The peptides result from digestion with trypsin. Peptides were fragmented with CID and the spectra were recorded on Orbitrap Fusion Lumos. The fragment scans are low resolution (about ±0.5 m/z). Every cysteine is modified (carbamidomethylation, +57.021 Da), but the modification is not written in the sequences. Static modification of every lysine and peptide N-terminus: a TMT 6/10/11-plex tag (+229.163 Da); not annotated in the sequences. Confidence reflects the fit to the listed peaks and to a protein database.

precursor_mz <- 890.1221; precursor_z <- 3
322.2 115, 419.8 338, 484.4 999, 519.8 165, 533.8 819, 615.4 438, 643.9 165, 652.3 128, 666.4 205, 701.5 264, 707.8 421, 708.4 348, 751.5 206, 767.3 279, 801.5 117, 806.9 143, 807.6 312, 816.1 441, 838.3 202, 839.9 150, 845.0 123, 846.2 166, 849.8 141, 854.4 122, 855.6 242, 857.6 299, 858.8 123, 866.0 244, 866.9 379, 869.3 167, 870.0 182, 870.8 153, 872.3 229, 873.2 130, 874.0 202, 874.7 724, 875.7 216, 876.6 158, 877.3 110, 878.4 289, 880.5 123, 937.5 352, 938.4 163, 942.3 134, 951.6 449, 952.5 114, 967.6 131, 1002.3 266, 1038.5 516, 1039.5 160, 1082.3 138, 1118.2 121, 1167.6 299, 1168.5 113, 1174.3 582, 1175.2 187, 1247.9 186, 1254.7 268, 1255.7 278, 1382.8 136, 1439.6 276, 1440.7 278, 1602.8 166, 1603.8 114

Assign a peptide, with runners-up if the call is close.
TGLSIHEVYGQSETGITCAIFR
Probability: 99%

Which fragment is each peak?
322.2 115 y2, 419.8 338 b6²⁺, 484.4 999 b7²⁺, 519.8 165 y9²⁺, 533.8 819 b8²⁺, 615.4 438 b9²⁺, 643.9 165 b10²⁺, 652.3 128 unknown, 666.4 205 y5, 701.5 264 b5, 707.8 421 b11²⁺, 708.4 348 unknown, 751.5 206 b12²⁺, 767.3 279 y6, 801.5 117 unknown, 806.9 143 b13-H2O²⁺, 807.6 312 unknown, 816.1 441 b13²⁺, 838.3 202 unknown, 839.9 150 unknown, 845.0 123 unknown, 846.2 166 unknown, 849.8 141 unknown, 854.4 122 unknown, 855.6 242 unknown, 857.6 299 b14-H2O²⁺, 858.8 123 unknown, 866.0 244 unknown, 866.9 379 b14²⁺, 869.3 167 unknown, 870.0 182 unknown, 870.8 153 unknown, 872.3 229 unknown, 873.2 130 unknown, 874.0 202 unknown, 874.7 724 unknown, 875.7 216 unknown, 876.6 158 unknown, 877.3 110 unknown, 878.4 289 unknown, 880.5 123 y7, 937.5 352 y8, 938.4 163 y8 iso1, 942.3 134 unknown, 951.6 449 b16²⁺, 952.5 114 unknown, 967.6 131 b7, 1002.3 266 b17²⁺, 1038.5 516 y9, 1039.5 160 y9 iso1, 1082.3 138 b18²⁺, 1118.2 121 unknown, 1167.6 299 y10, 1168.5 113 y10 iso1, 1174.3 582 b20²⁺, 1175.2 187 unknown, 1247.9 186 b21²⁺, 1254.7 268 y11, 1255.7 278 unknown, 1382.8 136 y12, 1439.6 276 y13, 1440.7 278 y13 iso1, 1602.8 166 y14, 1603.8 114 y14 iso1

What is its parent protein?
medium-chain acyl-CoA ligase (Acsm1, A0A0G2K125), residues 439 to 460.

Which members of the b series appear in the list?
b5, b6, b7, b8, b9, b10, b11, b12, b13, b14, b16, b17, b18, b20 and b21.

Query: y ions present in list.
y2, y5, y6, y7, y8, y9, y10, y11, y12, y13 and y14.

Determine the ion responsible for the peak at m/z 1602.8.
What appears at m/z 1602.8 is y14, namely the last 14 residues (YGQSETGITCAIFR), charge 1+.